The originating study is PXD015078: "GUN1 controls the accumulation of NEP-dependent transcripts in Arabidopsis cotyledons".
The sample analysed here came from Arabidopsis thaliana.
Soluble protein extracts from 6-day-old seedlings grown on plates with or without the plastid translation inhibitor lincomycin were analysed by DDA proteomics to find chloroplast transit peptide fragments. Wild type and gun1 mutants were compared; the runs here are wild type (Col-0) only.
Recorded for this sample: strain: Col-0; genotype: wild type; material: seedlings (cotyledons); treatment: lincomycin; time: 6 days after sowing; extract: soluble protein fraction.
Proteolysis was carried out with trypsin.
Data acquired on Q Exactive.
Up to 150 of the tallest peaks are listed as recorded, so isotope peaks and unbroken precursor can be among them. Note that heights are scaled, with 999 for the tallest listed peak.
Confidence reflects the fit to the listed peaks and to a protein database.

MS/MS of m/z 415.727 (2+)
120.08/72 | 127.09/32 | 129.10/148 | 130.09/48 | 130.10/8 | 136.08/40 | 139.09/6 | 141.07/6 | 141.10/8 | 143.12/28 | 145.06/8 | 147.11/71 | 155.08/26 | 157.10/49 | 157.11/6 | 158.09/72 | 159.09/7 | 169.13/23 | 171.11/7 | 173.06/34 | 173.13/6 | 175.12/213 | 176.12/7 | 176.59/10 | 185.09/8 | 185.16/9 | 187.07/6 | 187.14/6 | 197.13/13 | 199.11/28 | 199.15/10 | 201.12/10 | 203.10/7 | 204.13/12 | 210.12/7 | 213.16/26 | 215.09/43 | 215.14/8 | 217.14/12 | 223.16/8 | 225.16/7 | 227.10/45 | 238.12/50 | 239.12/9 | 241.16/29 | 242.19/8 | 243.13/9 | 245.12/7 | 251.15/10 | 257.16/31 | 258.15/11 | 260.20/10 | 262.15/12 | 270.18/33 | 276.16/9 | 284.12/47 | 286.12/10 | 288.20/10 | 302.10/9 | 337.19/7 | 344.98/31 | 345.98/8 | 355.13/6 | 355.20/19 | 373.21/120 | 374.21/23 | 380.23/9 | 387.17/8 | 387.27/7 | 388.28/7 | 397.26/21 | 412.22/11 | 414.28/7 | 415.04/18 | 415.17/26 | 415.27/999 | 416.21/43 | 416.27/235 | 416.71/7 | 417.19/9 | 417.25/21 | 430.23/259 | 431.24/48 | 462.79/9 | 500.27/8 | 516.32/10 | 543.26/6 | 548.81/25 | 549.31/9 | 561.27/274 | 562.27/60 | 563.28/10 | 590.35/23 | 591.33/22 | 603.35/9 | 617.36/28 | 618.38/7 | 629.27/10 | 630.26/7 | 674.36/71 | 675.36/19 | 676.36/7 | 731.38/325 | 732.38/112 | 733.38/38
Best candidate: VGIMGPEK - 99%
Theoretical neutral mass: 829.4368 Da | Residues whose order the peaks leave open: none
Peak identities: 127.09 int(GP-CO), 129.10 a2, 130.09 y1-NH3, 139.09 b2-H2O, 143.12 int(GI-CO), 147.11 y1, 155.08 int(GP), 157.10 b2, 171.11 int(GI), 199.11 int(PE-CO), 227.10 int(PE), 242.19 a3, 258.15 y2-H2O, 270.18 b3, 276.16 y2, 284.12 int(GPE), 286.12 int(MGP), 355.20 y3-H2O, 373.21 y3, 374.21 y3 M+1, 412.22 y4-H2O, 415.17 int(MGPE), 430.23 y4, 431.24 y4 M+1, 543.26 y5-H2O, 561.27 y5, 562.27 y5 M+1, 563.28 y5 M+2, 674.36 y6, 675.36 y6 M+1, 676.36 y6 M+2, 731.38 y7, 732.38 y7 M+1, 733.38 y7 M+2